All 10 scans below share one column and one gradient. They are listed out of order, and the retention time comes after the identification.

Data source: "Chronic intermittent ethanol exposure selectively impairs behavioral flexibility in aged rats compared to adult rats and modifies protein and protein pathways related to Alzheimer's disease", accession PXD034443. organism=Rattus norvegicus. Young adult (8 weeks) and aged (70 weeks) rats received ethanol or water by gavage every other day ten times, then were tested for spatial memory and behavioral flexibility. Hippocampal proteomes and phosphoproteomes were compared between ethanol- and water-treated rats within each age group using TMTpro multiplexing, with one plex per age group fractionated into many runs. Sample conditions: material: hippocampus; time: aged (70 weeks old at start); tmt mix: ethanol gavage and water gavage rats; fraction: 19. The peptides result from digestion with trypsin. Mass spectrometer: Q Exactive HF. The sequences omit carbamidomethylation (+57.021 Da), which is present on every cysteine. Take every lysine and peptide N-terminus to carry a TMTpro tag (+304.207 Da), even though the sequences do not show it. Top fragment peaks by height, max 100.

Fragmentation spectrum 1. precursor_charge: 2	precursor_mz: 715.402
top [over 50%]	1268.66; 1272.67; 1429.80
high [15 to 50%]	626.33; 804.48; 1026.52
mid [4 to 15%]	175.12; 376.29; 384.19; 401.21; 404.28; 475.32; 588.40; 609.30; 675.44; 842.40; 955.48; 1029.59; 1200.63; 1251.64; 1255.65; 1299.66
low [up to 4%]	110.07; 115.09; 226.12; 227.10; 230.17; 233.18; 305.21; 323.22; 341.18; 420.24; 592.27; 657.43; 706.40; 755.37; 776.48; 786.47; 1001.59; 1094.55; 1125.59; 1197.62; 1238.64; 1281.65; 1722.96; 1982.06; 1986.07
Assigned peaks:
- p, 1429.80
- y5, 626.33
- y9, 1026.52
- b5, 804.48
- y3-NH3, 384.19
- b1, 404.28
- y1, 175.12
- b2, 475.32
- b3, 588.40
- y7, 842.40
- b4, 675.44
- b7, 1029.59
- y8, 955.48
- y5-NH3, 609.30
- a1, 376.29
- y3, 401.21
- cleaved tag, 305.21
- b5-H2O, 786.47
- a5, 776.48
- y6, 755.37
- b4-H2O, 657.43
- a7, 1001.59
- p-H2O 2+, 706.40
Match: VALSEPQPER
Confidence: 99%
RT (min): 42.6

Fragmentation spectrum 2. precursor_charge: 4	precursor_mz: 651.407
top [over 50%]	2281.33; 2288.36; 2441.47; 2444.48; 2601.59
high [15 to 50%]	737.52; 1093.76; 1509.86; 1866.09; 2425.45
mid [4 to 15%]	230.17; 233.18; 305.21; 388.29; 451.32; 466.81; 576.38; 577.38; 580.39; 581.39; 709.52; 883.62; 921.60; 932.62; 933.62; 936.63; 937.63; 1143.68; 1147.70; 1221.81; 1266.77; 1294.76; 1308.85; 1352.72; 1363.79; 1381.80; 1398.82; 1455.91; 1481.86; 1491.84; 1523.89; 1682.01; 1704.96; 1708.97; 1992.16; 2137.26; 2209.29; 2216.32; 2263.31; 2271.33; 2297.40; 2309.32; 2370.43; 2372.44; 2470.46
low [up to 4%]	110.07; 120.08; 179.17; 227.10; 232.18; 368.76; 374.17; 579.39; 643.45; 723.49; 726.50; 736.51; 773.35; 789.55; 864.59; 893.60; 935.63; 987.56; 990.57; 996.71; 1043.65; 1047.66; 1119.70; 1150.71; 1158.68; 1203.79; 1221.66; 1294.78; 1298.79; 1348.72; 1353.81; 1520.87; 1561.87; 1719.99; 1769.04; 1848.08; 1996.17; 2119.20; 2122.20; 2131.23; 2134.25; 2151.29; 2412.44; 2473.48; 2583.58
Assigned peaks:
- y4, 1093.76
- b1, 737.52
- y11, 1866.09
- b8, 1509.86
- y9, 1682.01
- b5, 1147.70
- y1, 451.32
- b3, 921.60
- b7, 1381.80
- a1, 709.52
- b6, 1294.76
- cleaved tag, 305.21
- y6, 1308.85
- y7, 1455.91
- b8-H2O, 1491.84
- a8, 1481.86
- y2, 883.62
- b7-H2O, 1363.79
- a6, 1266.77
- y5, 1221.81
- y10, 1769.04
- a5, 1119.70
- a3, 893.60
- y11-H2O, 1848.08
- a7, 1353.81
- y3, 996.71
- PEF internal, 374.17
- imm. F, 120.08
- b10, 1719.99
- PLK internal, 643.45
Match: KPSPEFSQPLKK
Confidence: 99%
RT (min): 48.6

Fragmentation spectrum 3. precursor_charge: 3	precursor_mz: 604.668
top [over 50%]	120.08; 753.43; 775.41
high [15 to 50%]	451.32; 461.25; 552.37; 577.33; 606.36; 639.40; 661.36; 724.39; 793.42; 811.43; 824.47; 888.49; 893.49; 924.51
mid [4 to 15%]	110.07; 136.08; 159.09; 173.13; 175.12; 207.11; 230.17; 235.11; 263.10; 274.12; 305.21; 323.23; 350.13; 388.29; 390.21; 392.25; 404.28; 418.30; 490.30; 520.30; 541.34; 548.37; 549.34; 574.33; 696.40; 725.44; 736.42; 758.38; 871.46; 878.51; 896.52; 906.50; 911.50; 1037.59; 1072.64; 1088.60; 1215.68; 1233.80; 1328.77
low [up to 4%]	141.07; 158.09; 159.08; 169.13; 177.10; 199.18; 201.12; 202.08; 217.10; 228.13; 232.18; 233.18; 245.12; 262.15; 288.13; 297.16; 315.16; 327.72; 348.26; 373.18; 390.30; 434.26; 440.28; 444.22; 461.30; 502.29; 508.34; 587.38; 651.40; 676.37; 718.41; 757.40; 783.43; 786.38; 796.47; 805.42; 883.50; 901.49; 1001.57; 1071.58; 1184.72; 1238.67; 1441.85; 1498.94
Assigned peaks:
- imm. F, 120.08
- y8, 775.41
- b5, 811.43
- b5-H2O, 793.42
- b3, 577.33
- y5, 461.25
- y7, 661.36
- y9, 888.49
- b6, 924.51
- b4, 724.39
- y6, 574.33
- y4, 390.21
- cleaved tag, 305.21
- FS-CO internal, 207.11
- b6-H2O, 906.50
- b2, 520.30
- y8-NH3, 758.38
- y9-NH3, 871.46
- y1, 175.12
- a4, 696.40
- FS internal, 235.11
- a6, 896.52
- y11, 1088.60
- b1, 392.25
- b7, 1037.59
- SL-CO internal, 173.13
- a5, 783.43
- y8-H2O, 757.40
- b2-H2O, 502.29
- LNS internal, 315.16
- y10, 1001.57
- FS-H2O internal, 217.10
- y2-NH3, 245.12
- SL internal, 201.12
- NS internal, 202.08
- y1-NH3, 158.09
- AS internal, 159.08
- y2, 262.15
- LNS-H2O internal, 297.16
- AS-H2O internal, 141.07
- LN internal, 228.13
- y5-NH3, 444.22
- y11-NH3, 1071.58
- b9, 1238.67
- y4-NH3, 373.18
Match: SQGFSLLNSLAGASR
Confidence: 99%
RT (min): 83.3

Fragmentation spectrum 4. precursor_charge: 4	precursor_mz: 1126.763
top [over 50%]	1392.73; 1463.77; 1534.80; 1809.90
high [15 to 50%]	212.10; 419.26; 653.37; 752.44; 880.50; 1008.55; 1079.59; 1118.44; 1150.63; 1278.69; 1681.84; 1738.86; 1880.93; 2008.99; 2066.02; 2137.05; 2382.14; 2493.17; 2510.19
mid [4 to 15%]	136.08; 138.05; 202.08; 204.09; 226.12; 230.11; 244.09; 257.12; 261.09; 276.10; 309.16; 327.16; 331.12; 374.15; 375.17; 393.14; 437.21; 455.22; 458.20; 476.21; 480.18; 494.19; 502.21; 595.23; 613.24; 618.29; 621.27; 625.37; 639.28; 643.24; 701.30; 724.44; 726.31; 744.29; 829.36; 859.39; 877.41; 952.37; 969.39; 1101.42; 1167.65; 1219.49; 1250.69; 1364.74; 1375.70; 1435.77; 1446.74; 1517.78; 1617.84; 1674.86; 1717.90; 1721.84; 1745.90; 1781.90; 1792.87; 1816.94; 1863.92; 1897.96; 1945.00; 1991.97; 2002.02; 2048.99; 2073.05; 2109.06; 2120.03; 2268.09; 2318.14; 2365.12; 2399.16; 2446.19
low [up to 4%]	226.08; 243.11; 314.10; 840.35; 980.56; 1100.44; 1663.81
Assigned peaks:
- b11, 1463.77
- b12, 1534.80
- b10, 1392.73
- b15, 1809.90
- b18, 2066.02
- b13, 1681.84
- b22, 2510.19
- b14, 1738.86
- b9, 1278.69
- b7, 1079.59
- b16, 1880.93
- b8, 1150.63
- y9, 1118.44
- b6, 1008.55
- b4, 752.44
- b19, 2137.05
- b17, 2008.99
- b1, 419.26
- b3, 653.37
- b5, 880.50
- b22-NH3, 2493.17
- b21, 2382.14
- PN internal, 212.10
- b22-CH4SO, 2446.19
- b12-NH3, 1517.78
- QP internal, 226.12
- a15, 1781.90
- PNY internal, 375.17
- QPQT internal, 455.22
- b15-CH4SO, 1745.90
- TPNY internal, 476.21
- b20, 2268.09
- y2-H2O, 261.09
- y10, 1219.49
- PQT internal, 327.16
- imm. Y, 136.08
- b16-CH4SO, 1816.94
- b15-NH3, 1792.87
- b18-CH4SO, 2002.02
- b18-NH3, 2048.99
- y9-NH3, 1101.42
- PQTQY internal, 618.29
- SNE internal, 331.12
- a3, 625.37
- b14-NH3, 1721.84
- b17-CH4SO, 1945.00
- PQT-H2O internal, 309.16
- b13-CH4SO, 1617.84
- b19-NH3, 2120.03
- b16-NH3, 1863.92
- NE internal, 244.09
- b14-CH4SO, 1674.86
- y5, 643.24
- b11-NH3, 1446.74
- b21-NH3, 2365.12
- SN internal, 202.08
- b21-CH4SO, 2318.14
- a10, 1364.74
- b17-NH3, 1991.97
- b10-NH3, 1375.70
- QQ internal, 257.12
- a4, 724.44
- a11, 1435.77
- PNYTY internal, 639.28
- y3, 393.14
- b19-CH4SO, 2073.05
- a19, 2109.06
- a9, 1250.69
- y4, 480.18
- QT internal, 230.11
- y6, 744.29
- MNQ internal, 374.15
- YSNE internal, 494.19
- AM(ox)G internal, 276.10
- NE-H2O internal, 226.08
- a6, 980.56
- QN internal, 243.11
- y9-H2O, 1100.44
Match: NPHVQQAAQNAAM(ox)GAAQGAMNQPQTQYSATPNYTYSNEM
Confidence: 99%
RT (min): 63.9

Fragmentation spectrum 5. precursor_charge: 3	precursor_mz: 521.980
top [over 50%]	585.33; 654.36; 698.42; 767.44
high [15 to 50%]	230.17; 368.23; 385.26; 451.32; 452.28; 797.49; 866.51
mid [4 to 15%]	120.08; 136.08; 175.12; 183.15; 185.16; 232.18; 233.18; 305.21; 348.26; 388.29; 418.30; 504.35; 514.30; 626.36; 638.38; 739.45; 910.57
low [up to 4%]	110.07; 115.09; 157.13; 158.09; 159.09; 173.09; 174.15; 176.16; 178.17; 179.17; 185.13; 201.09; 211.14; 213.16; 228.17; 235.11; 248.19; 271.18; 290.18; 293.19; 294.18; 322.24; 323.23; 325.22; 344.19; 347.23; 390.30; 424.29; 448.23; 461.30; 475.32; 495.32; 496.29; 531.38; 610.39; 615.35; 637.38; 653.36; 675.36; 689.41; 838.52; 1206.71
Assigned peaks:
- b3, 654.36
- y5, 585.33
- b4, 767.44
- y6, 698.42
- y7, 797.49
- y3, 385.26
- b5, 866.51
- y3-NH3, 368.23
- b1, 452.28
- y1, 175.12
- cleaved tag, 305.21
- y4, 514.30
- a3, 626.36
- IV-CO internal, 185.16
- imm. F, 120.08
- a4, 739.45
- y8, 910.57
- PL-CO internal, 183.15
- PL internal, 211.14
- IV internal, 213.16
- IA internal, 185.13
- a1, 424.29
- a2, 495.32
- y2-NH3, 271.18
- IA-CO internal, 157.13
- y1-NH3, 158.09
- y4-H2O, 496.29
- AE internal, 201.09
- AE-CO internal, 173.09
- a5, 838.52
Match: FAMIVIAEPLR
Confidence: 99%
RT (min): 93.3

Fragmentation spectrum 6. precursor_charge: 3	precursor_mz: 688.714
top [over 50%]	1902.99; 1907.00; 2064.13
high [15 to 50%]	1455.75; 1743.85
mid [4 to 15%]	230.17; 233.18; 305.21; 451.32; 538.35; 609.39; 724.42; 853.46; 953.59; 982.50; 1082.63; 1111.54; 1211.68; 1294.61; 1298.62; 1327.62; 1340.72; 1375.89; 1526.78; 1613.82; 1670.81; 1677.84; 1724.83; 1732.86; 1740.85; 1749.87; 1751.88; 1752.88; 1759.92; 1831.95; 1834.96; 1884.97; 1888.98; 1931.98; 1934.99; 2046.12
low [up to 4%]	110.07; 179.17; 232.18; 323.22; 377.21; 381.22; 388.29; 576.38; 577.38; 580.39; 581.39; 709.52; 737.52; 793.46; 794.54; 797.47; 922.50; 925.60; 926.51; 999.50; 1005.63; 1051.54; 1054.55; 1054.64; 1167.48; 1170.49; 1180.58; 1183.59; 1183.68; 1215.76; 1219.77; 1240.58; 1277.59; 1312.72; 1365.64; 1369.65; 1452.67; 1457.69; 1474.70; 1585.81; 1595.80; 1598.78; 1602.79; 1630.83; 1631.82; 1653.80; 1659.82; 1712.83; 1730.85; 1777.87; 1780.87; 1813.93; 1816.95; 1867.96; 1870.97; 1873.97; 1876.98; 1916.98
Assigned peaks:
- p, 2064.13
- b7, 1455.75
- y3, 609.39
- b8, 1526.78
- y2, 538.35
- y9, 1327.62
- y1, 451.32
- b5, 1211.68
- b4, 1082.63
- y4, 724.42
- b6, 1340.72
- y5, 853.46
- cleaved tag, 305.21
- b9, 1613.82
- y6, 982.50
- b3, 953.59
- y7, 1111.54
- b1, 737.52
- a5, 1183.68
- a6, 1312.72
- b9-H2O, 1595.80
- a4, 1054.64
- y8, 1240.58
- a3, 925.60
- a1, 709.52
- a9, 1585.81
Match: KSEEEEDASK
Confidence: 99%
RT (min): 28.4

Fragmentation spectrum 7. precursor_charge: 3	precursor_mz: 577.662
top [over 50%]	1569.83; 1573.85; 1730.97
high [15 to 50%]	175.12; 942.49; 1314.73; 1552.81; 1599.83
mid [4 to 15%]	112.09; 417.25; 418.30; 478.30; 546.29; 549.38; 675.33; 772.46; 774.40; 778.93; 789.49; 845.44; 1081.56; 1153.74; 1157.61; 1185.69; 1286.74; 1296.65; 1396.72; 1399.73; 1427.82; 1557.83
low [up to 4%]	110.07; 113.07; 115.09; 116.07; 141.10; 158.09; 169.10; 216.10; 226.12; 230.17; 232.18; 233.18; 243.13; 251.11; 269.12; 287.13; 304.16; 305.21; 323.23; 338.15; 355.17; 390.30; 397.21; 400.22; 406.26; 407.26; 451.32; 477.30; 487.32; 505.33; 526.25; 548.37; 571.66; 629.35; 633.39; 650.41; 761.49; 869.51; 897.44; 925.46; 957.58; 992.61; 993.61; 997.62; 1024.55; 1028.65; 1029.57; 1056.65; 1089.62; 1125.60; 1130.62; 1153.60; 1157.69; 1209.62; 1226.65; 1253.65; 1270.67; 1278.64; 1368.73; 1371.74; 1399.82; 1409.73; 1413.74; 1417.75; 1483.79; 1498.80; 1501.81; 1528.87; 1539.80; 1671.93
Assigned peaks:
- p, 1730.97
- y8, 942.49
- y1, 175.12
- b9, 1314.73
- y11-NH3, 1296.65
- b4, 789.49
- b8, 1185.69
- y3, 417.25
- b11 2+, 778.93
- y6, 774.40
- b10, 1427.82
- b1, 418.30
- a9, 1286.74
- y9-NH3, 1081.56
- y5, 675.33
- y7, 845.44
- y4, 546.29
- b4-NH3, 772.46
- imm. R-NH3, 112.09
- b2, 505.33
- y1-NH3, 158.09
- b7, 1056.65
- cleaved tag, 305.21
- a4, 761.49
- a10, 1399.82
- y2-NH3, 287.13
- a8, 1157.69
- b3, 633.39
- y8-NH3, 925.46
- b5-NH3, 869.51
- y10-NH3, 1209.62
- y10, 1226.65
- a1, 390.30
- b6, 957.58
- PAVE internal, 397.21
- b2-H2O, 487.32
- a7, 1028.65
- PAVEE internal, 526.25
- y3-NH3, 400.22
- y2, 304.16
- p-H2O 3+, 571.66
Match: LSQRPAVEELER
Confidence: 99%
RT (min): 41.3

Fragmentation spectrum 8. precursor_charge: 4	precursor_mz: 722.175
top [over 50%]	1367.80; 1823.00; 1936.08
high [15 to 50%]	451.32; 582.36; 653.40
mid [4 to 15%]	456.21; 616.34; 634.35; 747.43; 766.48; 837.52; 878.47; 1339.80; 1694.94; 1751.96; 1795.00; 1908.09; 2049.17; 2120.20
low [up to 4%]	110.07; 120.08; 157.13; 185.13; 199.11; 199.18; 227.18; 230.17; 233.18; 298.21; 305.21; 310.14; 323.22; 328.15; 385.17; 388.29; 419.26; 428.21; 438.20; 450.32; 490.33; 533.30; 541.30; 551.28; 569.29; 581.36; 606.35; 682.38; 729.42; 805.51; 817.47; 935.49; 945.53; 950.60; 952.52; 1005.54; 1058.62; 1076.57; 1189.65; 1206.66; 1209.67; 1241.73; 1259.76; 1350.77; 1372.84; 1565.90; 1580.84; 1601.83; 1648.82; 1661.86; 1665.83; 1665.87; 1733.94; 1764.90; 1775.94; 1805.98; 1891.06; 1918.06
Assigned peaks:
- b7, 1367.80
- b12, 1823.00
- b13, 1936.08
- y2, 582.36
- y3, 653.40
- y1, 451.32
- b11, 1751.96
- b4, 747.43
- b15, 2120.20
- y4, 766.48
- b3, 634.35
- b14, 2049.17
- y5, 837.52
- b10, 1694.94
- a12, 1795.00
- b5, 878.47
- a13, 1908.09
- PTEGA internal, 456.21
- b3-H2O, 616.34
- a7, 1339.80
- PTEG internal, 385.17
- PTEGAL internal, 569.29
- cleaved tag, 305.21
- b9, 1565.90
- AL-CO internal, 157.13
- AL internal, 185.13
- b4-H2O, 729.42
- b18-NH3 2+, 1209.67
- b13-H2O, 1918.06
- b6, 935.49
- b7-NH3, 1350.77
- PTE internal, 328.15
- PTE-H2O internal, 310.14
- GK internal, 490.33
- b11-H2O, 1733.94
- b12-NH3, 1805.98
- b2, 533.30
- a3, 606.35
- y6, 950.60
- PT internal, 199.11
- b1, 419.26
- ALI internal, 298.21
- LI internal, 227.18
- LI-CO internal, 199.18
Match: NNTLMGKPTEGALIALAMK
Confidence: 99%
RT (min): 86.3

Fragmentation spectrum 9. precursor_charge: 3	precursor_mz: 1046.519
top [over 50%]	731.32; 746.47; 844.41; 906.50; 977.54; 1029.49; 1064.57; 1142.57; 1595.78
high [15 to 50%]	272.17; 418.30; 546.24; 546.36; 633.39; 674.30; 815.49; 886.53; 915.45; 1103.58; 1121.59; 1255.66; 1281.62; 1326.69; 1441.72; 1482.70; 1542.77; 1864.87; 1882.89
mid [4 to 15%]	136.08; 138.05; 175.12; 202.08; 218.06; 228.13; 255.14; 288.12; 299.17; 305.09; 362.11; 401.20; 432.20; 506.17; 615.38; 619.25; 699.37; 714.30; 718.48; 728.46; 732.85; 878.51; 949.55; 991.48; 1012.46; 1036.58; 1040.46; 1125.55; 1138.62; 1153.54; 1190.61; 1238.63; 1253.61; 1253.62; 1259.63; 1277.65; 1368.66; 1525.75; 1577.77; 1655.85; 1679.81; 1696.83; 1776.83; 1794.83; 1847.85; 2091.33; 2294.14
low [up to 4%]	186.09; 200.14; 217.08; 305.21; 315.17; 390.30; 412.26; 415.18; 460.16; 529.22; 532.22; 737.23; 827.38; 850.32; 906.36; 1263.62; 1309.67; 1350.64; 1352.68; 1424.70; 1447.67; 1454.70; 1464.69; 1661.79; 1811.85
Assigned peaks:
- y6, 731.32
- y10, 1142.57
- b12, 1595.78
- y9, 1029.49
- b6, 977.54
- b4, 746.47
- b5, 906.50
- b7, 1064.57
- y7, 844.41
- y8, 915.45
- y14, 1542.77
- y11, 1255.66
- b8, 1121.59
- b9, 1281.62
- b2, 546.36
- b3, 633.39
- y2, 272.17
- b11, 1482.70
- y13, 1441.72
- y12, 1326.69
- b1, 418.30
- y4, 546.24
- b8-H2O, 1103.58
- b15-H2O, 1864.87
- b15, 1882.89
- y5, 674.30
- b4-H2O, 728.46
- y3, 432.20
- y10-NH3, 1125.55
- b13, 1696.83
- b19, 2294.14
- b10, 1368.66
- y9-NH3, 1012.46
- b14-NH3, 1794.83
- b13-NH3, 1679.81
- a9, 1253.62
- LNA internal, 299.17
- b12-H2O, 1577.77
- a5, 878.51
- a4, 718.48
- TDA internal, 288.12
- y2-NH3, 255.14
- y6-NH3, 714.30
- y14-NH3, 1525.75
- NI internal, 228.13
- b3-H2O, 615.38
- ITDA internal, 401.20
- y1, 175.12
- a6, 949.55
- a7, 1036.58
- SGC internal, 305.09
- y15, 1655.85
- GC internal, 218.06
- SN internal, 202.08
- y11-NH3, 1238.63
- CSN internal, 362.11
- NI-CO internal, 200.14
- y13-NH3, 1424.70
- y7-NH3, 827.38
- y4-NH3, 529.22
- TD internal, 217.08
- SNI internal, 315.17
- b11-H2O, 1464.69
- cleaved tag, 305.21
- y12-NH3, 1309.67
- a1, 390.30
- NA internal, 186.09
- y3-NH3, 415.18
- b14, 1811.85
- b10-H2O, 1350.64
- b9-H2O, 1263.62
- GQNC internal, 460.16
- AILN internal, 412.26
- a11, 1454.70
Match: LQSLCASGCSNITDAILNALGQNCPR
Confidence: 99%
RT (min): 100.2

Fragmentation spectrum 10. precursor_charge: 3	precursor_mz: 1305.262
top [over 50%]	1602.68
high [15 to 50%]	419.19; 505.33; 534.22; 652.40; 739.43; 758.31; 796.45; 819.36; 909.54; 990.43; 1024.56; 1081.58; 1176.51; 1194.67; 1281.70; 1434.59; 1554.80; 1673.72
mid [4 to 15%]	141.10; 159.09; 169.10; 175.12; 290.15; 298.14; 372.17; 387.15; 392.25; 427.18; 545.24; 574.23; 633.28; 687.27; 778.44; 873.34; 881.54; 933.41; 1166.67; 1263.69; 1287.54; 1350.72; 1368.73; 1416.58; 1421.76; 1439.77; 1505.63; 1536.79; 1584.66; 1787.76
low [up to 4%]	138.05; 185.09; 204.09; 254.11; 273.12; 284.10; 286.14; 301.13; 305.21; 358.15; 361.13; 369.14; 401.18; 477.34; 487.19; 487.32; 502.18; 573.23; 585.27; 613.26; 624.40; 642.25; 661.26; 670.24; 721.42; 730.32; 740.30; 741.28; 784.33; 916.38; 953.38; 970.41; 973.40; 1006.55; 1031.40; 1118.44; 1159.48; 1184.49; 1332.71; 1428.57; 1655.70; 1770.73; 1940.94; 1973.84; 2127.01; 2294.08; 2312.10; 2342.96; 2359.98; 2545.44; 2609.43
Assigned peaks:
- y13, 1602.68
- b13, 1554.80
- y8, 990.43
- y9, 1176.51
- b7, 1024.56
- b8, 1081.58
- b9, 1194.67
- b6, 909.54
- b5, 796.45
- y4, 534.22
- y14, 1673.72
- b3, 652.40
- y3, 419.19
- y6, 819.36
- b10, 1281.70
- b4, 739.43
- b2, 505.33
- y11, 1434.59
- DPSS internal, 387.15
- y1, 175.12
- y5, 633.28
- y13-H2O, 1584.66
- y7, 933.41
- imm. W, 159.09
- y2, 290.15
- a9, 1166.67
- PAEE internal, 427.18
- b1, 392.25
- y12, 1505.63
- y15, 1787.76
- b12, 1439.77
- PAE internal, 298.14
- b12-H2O, 1421.76
- PSSDWN internal, 687.27
- AP internal, 169.10
- b13-H2O, 1536.79
- y10-H2O, 1287.54
- b11-H2O, 1350.72
- AP-CO internal, 141.10
- a6, 881.54
- b10-H2O, 1263.69
- b11, 1368.73
- b5-H2O, 778.44
- WNA internal, 372.17
- y11-H2O, 1416.58
- PAEEW internal, 613.26
- y20, 2359.98
- WN internal, 301.13
- b20, 2312.10
- b7-H2O, 1006.55
- PSSDW internal, 573.23
- b4-H2O, 721.42
- a2, 477.34
- DWNA internal, 487.19
- PS internal, 185.09
- y7-NH3, 916.38
- SSAD internal, 361.13
- y8-NH3, 973.40
- y2-NH3, 273.12
- b17, 1940.94
- y9-NH3, 1159.48
- a3, 624.40
- GID internal, 286.14
- b20-H2O, 2294.08
- y14-H2O, 1655.70
- y3-H2O, 401.18
- b2-H2O, 487.32
- WGN internal, 358.15
- y16, 1973.84
- b18, 2127.01
- y20-NH3, 2342.96
- cleaved tag, 305.21
- y15-NH3, 1770.73
Match: SIFSGIDGLSSADPSSDWNAPAEEWGNWVDEDR
Confidence: 99%
RT (min): 102.7